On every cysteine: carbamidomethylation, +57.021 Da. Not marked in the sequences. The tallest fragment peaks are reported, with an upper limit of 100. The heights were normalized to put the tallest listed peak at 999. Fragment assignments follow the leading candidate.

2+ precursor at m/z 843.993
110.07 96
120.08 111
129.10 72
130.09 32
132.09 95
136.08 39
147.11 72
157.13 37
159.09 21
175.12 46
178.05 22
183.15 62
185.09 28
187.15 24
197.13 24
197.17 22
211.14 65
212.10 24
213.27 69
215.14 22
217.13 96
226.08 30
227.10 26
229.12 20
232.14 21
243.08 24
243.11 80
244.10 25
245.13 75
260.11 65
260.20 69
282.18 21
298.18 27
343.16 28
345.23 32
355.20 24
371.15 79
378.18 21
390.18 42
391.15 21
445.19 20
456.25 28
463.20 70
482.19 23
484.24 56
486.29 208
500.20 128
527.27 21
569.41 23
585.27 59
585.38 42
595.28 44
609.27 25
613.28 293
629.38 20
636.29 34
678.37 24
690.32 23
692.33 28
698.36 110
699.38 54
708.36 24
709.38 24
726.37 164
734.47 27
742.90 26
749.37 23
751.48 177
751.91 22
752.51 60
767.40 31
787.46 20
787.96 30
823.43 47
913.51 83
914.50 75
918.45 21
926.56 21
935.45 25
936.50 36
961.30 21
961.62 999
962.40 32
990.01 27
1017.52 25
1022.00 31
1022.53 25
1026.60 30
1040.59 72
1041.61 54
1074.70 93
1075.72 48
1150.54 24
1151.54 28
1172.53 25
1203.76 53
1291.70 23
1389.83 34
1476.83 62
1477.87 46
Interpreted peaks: 175.12 y1 +R | 232.14 y2 +G | 345.23 y3 +L | 751.48 y7 | 961.62 y9 +PL | 1074.70 y10 +I | 1203.76 y11 +E | 1389.83 y13 +GE | 1476.83 y14 +S | 787.46 y15 2+ +P | 211.14 b2 +LP | 298.18 b3 +S | 355.20 b4 +G | 484.24 b5 +E | 613.28 b6 +E | 726.37 b7 +I | 823.43 b8 +P | 936.50 b9 +L | 734.47 y7-NH3 | 595.28 b6-H2O | 708.36 b7-H2O | 183.15 a2 | 456.25 a5 | 185.09 int PS | 500.20 int PSGEE | 787.96 y15 2+ M+1
Proposed peptides: {"LPSGEEIPLPPIVLGR": 0.99}
PTMs: none | Calculated monoisotopic mass: 1685.9716 Da | Backbone bonds with an ion: 12 of 15 | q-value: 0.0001 | From protein: Cytosolic non-specific dipeptidase isoform X1 (cndp2, A0AC58HXJ6) | Location: 69-84 | Observed mass: 1685.971 Da | Order not shown by the fragments: P10-V13

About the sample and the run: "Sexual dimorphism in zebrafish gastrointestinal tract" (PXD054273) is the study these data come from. Organism: Danio rerio. The sample: material: gastrointestinal tract. Protein digestion was performed with trypsin. The instrument in this experiment was Q Exactive HF; ions were fragmented by HCD.